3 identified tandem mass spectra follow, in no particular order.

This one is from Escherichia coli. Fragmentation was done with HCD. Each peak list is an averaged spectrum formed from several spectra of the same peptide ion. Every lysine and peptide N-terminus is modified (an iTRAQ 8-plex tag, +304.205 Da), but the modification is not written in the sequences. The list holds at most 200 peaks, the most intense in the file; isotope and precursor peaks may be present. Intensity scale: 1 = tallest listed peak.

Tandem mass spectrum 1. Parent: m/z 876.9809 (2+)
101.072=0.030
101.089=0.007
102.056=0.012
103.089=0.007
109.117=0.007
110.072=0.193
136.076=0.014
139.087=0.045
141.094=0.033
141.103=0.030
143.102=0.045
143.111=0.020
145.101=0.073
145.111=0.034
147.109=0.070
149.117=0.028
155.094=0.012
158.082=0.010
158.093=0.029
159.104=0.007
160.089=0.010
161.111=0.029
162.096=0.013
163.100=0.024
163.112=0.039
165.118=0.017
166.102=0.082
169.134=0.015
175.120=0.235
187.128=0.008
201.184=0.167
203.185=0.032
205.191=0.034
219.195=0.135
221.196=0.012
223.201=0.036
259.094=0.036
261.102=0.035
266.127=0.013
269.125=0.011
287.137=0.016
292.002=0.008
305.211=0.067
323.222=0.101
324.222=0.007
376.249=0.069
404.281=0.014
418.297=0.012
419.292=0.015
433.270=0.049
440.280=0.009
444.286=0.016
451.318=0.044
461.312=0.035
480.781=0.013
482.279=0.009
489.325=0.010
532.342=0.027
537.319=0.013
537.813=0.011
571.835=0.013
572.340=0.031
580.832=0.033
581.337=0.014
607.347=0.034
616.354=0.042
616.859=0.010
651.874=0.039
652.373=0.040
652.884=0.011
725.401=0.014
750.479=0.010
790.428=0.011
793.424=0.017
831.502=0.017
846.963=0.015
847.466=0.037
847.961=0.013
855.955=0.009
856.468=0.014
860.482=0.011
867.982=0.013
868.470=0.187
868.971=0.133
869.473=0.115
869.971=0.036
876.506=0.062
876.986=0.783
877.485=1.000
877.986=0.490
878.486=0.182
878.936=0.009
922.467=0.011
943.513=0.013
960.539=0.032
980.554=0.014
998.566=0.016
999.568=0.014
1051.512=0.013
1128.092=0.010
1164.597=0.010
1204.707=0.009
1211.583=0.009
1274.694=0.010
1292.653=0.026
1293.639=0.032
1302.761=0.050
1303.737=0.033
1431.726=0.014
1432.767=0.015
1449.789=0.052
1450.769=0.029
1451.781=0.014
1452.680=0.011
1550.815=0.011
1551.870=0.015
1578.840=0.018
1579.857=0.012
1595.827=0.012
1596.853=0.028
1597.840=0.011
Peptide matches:
* RQIEEISAAFER (confident)
Molecular formula: C69[13C]7H125N22[15N]O24
Calculated monoisotopic mass: 1751.9473 Da
Intensity explained: 64%
Residues whose order the peaks leave open: none
Ions assigned:
175.120  y1
793.424  y7
922.467  y8
1051.512  y9
1164.597  y10
1292.653  y11
461.312  b1
831.502  b4
960.539  b5
537.319  b6++
580.832  b7++
616.354  b8++
651.874  b9++
1449.789  b10
725.401  b10++
1578.840  b11
158.093  y1-NH3
287.137  y2-NH3
572.340  b2-NH3
943.513  b5-NH3
571.835  b7-H2O++
607.347  b8-H2O++
1432.767  b10-NH3
867.982  precursor-H2O++
868.470  precursor-NH3++
876.986  precursor++
101.072  imm Q
102.056  imm E
305.211  whole tag
537.813  b6++ isotope
581.337  b7++ isotope
616.859  b8++ isotope
652.373  b9++ isotope
652.884  b9++ 2nd isotope
868.971  precursor-NH3++ isotope
869.473  precursor-NH3++ 2nd isotope
869.971  precursor-NH3++ 3rd isotope
877.485  precursor++ isotope
877.986  precursor++ 2nd isotope
878.486  precursor++ 3rd isotope
1293.639  y11 isotope
1450.769  b10 isotope
1451.781  b10 2nd isotope
1579.857  b11 isotope

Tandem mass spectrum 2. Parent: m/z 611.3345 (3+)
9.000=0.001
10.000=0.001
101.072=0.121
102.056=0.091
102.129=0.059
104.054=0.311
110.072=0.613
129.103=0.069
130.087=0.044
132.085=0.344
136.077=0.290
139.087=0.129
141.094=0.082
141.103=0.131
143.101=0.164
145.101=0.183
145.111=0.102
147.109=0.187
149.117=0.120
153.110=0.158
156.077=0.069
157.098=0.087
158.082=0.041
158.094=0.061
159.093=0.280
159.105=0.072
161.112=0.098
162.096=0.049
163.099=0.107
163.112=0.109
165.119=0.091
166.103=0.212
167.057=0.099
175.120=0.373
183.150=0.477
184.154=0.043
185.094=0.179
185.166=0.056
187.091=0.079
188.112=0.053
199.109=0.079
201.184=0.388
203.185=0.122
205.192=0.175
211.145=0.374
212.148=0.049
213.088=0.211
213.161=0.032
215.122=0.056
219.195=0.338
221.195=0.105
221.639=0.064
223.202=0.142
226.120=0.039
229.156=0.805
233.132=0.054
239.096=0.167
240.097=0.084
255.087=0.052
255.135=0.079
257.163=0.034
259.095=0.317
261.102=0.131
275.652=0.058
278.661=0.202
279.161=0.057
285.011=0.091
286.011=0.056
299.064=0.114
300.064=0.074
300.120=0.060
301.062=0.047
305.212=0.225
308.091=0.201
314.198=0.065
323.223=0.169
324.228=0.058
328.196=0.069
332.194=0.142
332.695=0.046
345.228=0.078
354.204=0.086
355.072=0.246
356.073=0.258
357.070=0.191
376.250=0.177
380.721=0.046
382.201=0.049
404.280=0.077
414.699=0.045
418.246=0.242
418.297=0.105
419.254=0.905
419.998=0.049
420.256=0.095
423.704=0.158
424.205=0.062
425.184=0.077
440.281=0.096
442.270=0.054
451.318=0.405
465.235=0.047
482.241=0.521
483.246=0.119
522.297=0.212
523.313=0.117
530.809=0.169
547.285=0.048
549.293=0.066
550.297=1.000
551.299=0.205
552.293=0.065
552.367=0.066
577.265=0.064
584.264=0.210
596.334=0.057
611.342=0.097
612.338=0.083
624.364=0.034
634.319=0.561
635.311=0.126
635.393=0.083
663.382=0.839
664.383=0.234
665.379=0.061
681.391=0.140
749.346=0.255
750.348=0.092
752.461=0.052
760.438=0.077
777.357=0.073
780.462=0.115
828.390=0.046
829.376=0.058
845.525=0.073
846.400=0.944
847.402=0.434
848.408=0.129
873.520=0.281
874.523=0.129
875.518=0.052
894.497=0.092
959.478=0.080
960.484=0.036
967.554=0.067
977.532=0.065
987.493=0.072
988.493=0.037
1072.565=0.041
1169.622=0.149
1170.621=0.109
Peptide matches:
* NMLPLLPDSEGSVR (confident)
Molecular formula: C72[13C]7H134N21[15N]O25S
Calculated monoisotopic mass: 1830.9816 Da
Intensity explained: 38%
Residues whose order the peaks leave open: G11-V13
Ions assigned:
175.120  y1
418.246  y4
547.285  y5
634.319  y6
749.346  y7
846.400  y8
423.704  y8++
959.478  y9
1072.565  y10
1169.622  y11
419.254  b1
550.297  b2
663.382  b3
760.438  b4
873.520  b5
158.094  y1-NH3
257.163  y2-NH3
828.390  y8-H2O
829.376  y8-NH3
414.699  y8-H2O++
522.297  a2
635.393  a3
845.525  a5
611.342  precursor+++
300.120  internal PDS
324.228  internal LPL
102.056  imm E
104.054  imm M
305.212  whole tag
420.256  b1 isotope
424.205  y8++ isotope
551.299  b2 isotope
552.293  b2 2nd isotope
664.383  b3 isotope
665.379  b3 2nd isotope
750.348  y7 isotope
847.402  y8 isotope
848.408  y8 2nd isotope
874.523  b5 isotope
875.518  b5 2nd isotope
960.484  y9 isotope
1170.621  y11 isotope

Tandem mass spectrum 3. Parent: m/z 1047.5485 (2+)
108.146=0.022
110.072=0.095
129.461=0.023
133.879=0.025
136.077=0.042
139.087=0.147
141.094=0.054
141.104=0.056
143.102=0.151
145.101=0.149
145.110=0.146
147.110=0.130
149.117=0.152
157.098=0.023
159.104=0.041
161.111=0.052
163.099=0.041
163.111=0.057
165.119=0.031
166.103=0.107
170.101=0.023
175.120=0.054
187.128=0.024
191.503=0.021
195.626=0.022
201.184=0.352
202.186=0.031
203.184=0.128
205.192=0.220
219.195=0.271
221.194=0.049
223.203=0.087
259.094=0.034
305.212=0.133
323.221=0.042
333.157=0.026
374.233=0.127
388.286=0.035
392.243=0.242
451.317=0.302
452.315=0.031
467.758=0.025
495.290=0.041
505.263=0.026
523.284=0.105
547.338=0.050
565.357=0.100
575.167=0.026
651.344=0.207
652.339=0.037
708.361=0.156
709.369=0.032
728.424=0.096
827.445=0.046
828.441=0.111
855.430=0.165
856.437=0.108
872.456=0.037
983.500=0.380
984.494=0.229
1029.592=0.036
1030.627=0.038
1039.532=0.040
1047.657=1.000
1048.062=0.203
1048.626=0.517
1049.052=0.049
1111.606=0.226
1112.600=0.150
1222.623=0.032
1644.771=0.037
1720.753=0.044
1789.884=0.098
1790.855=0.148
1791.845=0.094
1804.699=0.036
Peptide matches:
* SMQGFQPGSAAYNK (confident)
Molecular formula: C78[13C]14H144N24[15N]2O27S
Calculated monoisotopic mass: 2093.0825 Da
Intensity explained: 34%
Residues whose order the peaks leave open: P7-A11
Ions assigned:
451.317  y1
565.357  y2
728.424  y3
1111.606  y8
392.243  b1
523.284  b2
651.344  b3
708.361  b4
855.430  b5
983.500  b6
1222.623  y9-NH3
495.290  a2
827.445  a5
333.157  internal QGF
136.077  imm Y
305.212  whole tag
452.315  y1 isotope
652.339  b3 isotope
709.369  b4 isotope
856.437  b5 isotope
984.494  b6 isotope
1112.600  y8 isotope